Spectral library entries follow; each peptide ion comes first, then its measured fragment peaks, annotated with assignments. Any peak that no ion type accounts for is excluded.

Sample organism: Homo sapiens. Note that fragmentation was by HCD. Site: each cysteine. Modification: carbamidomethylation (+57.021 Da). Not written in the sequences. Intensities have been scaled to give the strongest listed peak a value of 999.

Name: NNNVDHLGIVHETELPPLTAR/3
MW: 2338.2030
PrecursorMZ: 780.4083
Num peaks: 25
110.072 276 immonium H
212.067 62 b2-NH3
229.093 211 b2
327.702 174 y6^2
343.136 80 b3
557.340 82 y5
607.307 137 b11^2
632.344 67 y11^2
632.843 69 y11^2 isotope
654.392 999 y6
671.828 149 b12^2
694.285 62 b6
767.471 167 y7
774.737 70 p-NH3^3
777.868 80 b14-H2O^2
786.863 237 b14^2
896.525 153 y8
949.503 169 y17^2
977.482 68 b9
997.568 399 y9
1056.070 73 y19^2
1059.507 80 b10-NH3
1076.555 257 b10
1126.597 270 y10
1263.677 74 y11
Reliability: 99%